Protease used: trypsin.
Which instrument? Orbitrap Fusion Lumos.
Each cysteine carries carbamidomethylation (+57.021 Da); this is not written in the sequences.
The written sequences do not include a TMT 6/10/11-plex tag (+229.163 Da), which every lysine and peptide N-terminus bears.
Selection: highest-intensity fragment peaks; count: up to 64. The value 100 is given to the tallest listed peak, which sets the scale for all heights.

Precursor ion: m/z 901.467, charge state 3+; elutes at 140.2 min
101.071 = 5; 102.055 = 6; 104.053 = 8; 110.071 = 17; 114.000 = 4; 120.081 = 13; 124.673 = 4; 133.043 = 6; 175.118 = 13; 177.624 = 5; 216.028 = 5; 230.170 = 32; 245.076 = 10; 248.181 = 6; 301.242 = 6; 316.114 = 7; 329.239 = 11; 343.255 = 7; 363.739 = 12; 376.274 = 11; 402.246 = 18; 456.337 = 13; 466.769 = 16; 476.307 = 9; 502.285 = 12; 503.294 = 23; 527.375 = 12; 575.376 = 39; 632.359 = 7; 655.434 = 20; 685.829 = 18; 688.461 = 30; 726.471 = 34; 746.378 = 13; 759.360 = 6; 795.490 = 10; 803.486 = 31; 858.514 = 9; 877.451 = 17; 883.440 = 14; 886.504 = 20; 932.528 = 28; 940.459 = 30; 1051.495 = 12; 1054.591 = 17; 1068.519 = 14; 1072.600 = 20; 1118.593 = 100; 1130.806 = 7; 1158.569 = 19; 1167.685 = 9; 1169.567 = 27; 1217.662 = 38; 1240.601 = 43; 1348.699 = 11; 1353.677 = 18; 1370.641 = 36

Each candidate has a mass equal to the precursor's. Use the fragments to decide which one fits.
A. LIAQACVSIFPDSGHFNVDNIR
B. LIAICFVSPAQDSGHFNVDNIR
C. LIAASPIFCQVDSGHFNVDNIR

Choose A, LIAQACVSIFPDSGHFNVDNIR.

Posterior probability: 0.99
Peak annotations:
* 101.071 = imm. Q
* 110.071 = imm. H
* 120.081 = imm. F
* 133.043 = imm. C(cam)
* 175.118 = y1
* 230.170 = intact tag
* 343.255 = b1
* 402.246 = y3
* 456.337 = b2
* 527.375 = b3
* 655.434 = b4
* 685.829 = y12++
* 726.471 = b5
* 759.360 = y13++
* 877.451 = y7
* 886.504 = b6
* 1054.591 = b8-H2O
* 1072.600 = b8
* 1158.569 = y10
* 1167.685 = b9-H2O
* 1370.641 = y12
Apparently also in the isolation window: VFVLDEADVMIATQGHQDQSIR/3 at m/z 901.13, with b2 476.307, y4 503.294, b3 575.376, b4 688.461, y6 746.378, b5 803.486, y7 883.440, b6 932.528, y8 940.459, y9 1068.519, b8 1118.593, y10 1169.567, b9 1217.662, y11 1240.601, b10 1348.699, y12 1353.677